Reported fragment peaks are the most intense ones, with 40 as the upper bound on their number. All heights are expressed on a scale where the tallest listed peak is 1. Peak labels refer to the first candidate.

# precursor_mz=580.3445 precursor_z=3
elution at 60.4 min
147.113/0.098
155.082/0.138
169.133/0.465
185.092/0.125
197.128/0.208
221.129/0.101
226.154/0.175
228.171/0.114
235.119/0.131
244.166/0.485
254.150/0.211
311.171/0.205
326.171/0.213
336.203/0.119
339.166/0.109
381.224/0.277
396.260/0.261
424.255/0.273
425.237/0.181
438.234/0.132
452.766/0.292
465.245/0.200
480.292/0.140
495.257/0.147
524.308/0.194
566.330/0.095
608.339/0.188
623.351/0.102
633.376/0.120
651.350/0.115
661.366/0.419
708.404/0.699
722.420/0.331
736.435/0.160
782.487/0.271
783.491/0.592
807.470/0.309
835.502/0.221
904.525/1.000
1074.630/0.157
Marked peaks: {"y1": 147.11, "internal PG": 155.08, "internal PV-CO": 169.13, "internal PS": 185.09, "internal PV": 197.13, "y2-H2O": 226.15, "b2": 228.17, "internal HP": 235.12, "y2": 244.17, "internal PGV": 254.15, "internal PGVG": 311.17, "internal PVE": 326.17, "internal VVH": 336.20, "internal PSPG": 339.17, "y3": 381.22, "internal PGVGL": 424.26, "internal PVEV": 425.24, "internal PSPGV": 438.23, "y8++": 452.77, "internal EVVH": 465.25, "y4": 480.29, "internal PSPGVG": 495.26, "internal PVEVV": 524.31, "b6": 566.33, "internal PVEVVH": 661.37, "y6": 708.40, "b8": 722.42, "y7": 807.47, "b9": 835.50, "y8": 904.53, "y10": 1074.63}
Best hit: VKPSPGVGLPVEVVHPK (confidence 99%)
PTMs: none | Source protein: Dolichyl-diphosphooligosaccharide--protein glycosyltransferase subunit 1 (KK1_019495, A0A151TCU4) | Organism: Cajanus cajan | Measured neutral mass: 1738.012 Da | Order not fixed by the main ion series: V1-K2, P3-G6, E12-V13

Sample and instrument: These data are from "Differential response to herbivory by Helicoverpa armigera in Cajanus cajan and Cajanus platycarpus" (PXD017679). The analysed material came from Cajanus cajan. Sample details: material: leaf. Digested with trypsin. Tandem mass spectra were obtained on Q Exactive HF.